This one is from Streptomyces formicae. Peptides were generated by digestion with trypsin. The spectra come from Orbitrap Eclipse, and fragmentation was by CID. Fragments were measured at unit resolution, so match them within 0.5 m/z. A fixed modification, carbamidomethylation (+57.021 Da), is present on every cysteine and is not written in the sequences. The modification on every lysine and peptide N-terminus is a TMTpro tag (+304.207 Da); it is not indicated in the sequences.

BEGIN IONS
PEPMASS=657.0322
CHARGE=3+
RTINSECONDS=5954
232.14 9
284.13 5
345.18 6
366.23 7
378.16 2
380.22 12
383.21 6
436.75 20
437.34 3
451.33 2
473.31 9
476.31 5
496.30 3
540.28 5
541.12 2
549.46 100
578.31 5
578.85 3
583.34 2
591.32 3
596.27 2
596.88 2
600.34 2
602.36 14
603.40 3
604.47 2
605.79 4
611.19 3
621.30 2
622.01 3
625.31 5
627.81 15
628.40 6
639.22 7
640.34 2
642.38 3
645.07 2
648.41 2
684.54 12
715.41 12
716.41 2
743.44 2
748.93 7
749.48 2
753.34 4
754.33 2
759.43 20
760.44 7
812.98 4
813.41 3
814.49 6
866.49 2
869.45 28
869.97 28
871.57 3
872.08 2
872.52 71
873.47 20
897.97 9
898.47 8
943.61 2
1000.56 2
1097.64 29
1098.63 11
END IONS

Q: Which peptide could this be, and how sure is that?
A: GGGPWLPGEVLEQLGR
Estimated probability: 99%
Next best: n/a

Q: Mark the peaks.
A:
549.46  y10(2+)
872.52  b6
1097.64  y10
869.97  b14(2+)
873.47  b6 13C
759.43  b5
436.75  b6(2+)
627.81  b10(2+)
602.36  y5
715.41  y6
380.22  b5(2+)
684.54  b11(2+)
1098.63  y10 13C
232.14  y2
897.97  b15(2+)
473.31  y4
760.44  b5 13C
748.93  b12(2+)
345.18  y3
814.49  y7
476.31  b3
578.31  b9(2+)
812.98  b13(2+)
605.79  y11(2+)
603.40  y5 13C
1000.56  y9
716.41  y6 13C
943.61  y8